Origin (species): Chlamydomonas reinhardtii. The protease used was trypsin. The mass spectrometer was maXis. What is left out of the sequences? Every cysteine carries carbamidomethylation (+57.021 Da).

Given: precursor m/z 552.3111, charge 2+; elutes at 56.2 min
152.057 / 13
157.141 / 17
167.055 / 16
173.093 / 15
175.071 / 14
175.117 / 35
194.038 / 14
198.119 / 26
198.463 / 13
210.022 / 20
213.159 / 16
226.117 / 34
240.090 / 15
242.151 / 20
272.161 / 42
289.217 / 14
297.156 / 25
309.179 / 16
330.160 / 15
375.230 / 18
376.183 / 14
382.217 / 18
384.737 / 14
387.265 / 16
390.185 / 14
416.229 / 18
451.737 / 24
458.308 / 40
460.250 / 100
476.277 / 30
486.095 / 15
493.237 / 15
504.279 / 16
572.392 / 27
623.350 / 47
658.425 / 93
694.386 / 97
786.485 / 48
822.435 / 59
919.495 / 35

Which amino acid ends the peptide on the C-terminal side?
Residue: arginine (R).

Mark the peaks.
175.12 = y1, 375.23 = y3, 476.28 = y4, 623.35 = y5, 694.39 = y6, 822.44 = y7, 919.50 = y8, 460.25 = y8^2, 451.74 = y8-NH3^2, 297.16 = int. PQA

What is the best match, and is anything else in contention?
ALPQAFTSLR
Reliability: near certain

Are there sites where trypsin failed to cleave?
None.

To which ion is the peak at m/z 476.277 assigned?
You are looking at y4 at m/z 476.277, which corresponds to the last 4 residues (TSLR), charge 1+.